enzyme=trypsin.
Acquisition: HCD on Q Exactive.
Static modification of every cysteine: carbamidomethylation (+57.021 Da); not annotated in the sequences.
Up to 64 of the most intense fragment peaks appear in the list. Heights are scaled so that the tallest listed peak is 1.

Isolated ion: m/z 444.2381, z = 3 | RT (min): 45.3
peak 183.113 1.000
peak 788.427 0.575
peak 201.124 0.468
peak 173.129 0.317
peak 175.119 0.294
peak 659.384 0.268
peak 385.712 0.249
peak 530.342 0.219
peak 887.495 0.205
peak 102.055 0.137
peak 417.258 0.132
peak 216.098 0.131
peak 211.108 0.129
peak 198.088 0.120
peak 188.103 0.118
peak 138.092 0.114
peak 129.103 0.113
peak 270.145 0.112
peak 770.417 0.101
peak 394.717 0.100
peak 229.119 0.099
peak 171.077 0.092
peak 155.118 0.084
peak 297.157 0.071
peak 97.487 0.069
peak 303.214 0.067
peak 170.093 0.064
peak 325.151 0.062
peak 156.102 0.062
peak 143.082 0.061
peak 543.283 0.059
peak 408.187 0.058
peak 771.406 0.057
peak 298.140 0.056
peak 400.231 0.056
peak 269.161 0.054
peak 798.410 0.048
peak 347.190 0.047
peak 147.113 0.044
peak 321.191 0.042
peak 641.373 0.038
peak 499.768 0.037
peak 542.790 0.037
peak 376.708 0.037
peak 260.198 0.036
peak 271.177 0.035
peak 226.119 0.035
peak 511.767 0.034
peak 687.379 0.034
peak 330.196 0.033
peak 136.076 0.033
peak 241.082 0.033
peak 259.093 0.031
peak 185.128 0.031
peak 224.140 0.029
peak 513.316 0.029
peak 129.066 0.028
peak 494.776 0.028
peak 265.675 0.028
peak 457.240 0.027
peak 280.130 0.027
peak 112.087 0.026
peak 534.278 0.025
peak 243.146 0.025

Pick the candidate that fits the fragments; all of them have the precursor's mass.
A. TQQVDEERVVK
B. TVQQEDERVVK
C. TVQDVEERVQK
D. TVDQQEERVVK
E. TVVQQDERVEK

Choice C, TVQDVEERVQK.

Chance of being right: 98%
Peak identities: 102.055 Imm-E, 112.087 Imm-R-NH3, 129.103 y1-H2O, 138.092 y2(2+), 147.113 y1, 173.129 a2, 183.113 b2-H2O, 201.124 b2, 211.108 int. VE-H2O, 229.119 int. VE, 241.082 int. EE-H2O, 259.093 int. EE, 265.675 y4(2+), 321.191 y5-H2O(2+), 330.196 y5(2+), 385.712 y6-H2O(2+), 394.717 y6(2+), 513.316 y4-NH3, 530.342 y4, 543.283 b5, 641.373 y5-H2O, 659.384 y5, 770.417 y6-H2O, 771.406 y6-NH3, 788.427 y6, 887.495 y7